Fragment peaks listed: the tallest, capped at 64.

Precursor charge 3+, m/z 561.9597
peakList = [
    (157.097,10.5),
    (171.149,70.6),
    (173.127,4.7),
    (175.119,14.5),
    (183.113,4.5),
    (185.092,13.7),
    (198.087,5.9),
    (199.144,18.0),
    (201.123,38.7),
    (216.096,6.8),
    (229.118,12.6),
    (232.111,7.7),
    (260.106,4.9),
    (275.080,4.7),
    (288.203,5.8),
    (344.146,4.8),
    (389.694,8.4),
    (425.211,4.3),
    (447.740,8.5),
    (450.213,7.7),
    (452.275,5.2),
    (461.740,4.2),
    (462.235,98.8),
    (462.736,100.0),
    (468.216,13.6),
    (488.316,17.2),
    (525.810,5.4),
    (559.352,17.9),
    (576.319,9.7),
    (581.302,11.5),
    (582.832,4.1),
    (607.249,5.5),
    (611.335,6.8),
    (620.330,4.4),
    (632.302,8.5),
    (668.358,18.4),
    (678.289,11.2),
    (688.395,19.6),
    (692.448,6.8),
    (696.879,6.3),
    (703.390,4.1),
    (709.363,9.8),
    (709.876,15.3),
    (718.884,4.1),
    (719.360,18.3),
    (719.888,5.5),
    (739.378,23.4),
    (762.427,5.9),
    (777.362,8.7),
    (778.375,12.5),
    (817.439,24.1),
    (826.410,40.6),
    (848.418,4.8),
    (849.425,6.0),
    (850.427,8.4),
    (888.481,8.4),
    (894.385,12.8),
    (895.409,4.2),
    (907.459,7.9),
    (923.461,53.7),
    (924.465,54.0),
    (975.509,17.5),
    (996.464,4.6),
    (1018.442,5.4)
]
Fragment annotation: 175.12 (y1); 288.20 (y2); 488.32 (y4); 559.35 (y5); 688.40 (y6); 817.44 (y7); 888.48 (y8); 975.51 (y9); 468.22 (b4); 581.30 (b5); 709.36 (b6); 996.46 (b9); 450.21 (b4-H2O); 778.38 (b7-H2O); 389.69 (b7-H2O(2+)); 849.43 (b8-H2O); 425.21 (b8-H2O(2+))
Ranking:
1. HTQTLQSAEEASLLR (near certain, 99%)
Calculated monoisotopic mass: 1682.8588 Da | Mass error: -0.9 ppm | Explained intensity: 20% | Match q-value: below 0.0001 | Measured neutral mass: 1682.857 Da
Probably co-isolated: VVPSYMQAVK, charge 2, m/z 561.30; its peaks: 199.14 (b2); 576.32 (y5); 739.38 (y6); 826.41 (y7); 923.46 (y8)

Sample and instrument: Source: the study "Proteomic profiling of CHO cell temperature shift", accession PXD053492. The sample analysed here came from Cricetulus griseus. The study asks how lowering culture temperature changes the proteome of a monoclonal antibody-producing CHO-K1 cell line. Shake-flask cultures were grown at 37 °C, and after 48 h some flasks were shifted to 31 °C while the others stayed at 37 °C. Cells were sampled for label-free LC-MS/MS proteomics. Sample details: strain: CHO-K1 (monoclonal antibody producing); material: cells; medium: SFM-II; treatment: 37 °C (no shift). Proteins were cut into peptides with trypsin. Tandem mass spectra were obtained on Orbitrap Eclipse by means of HCD fragmentation.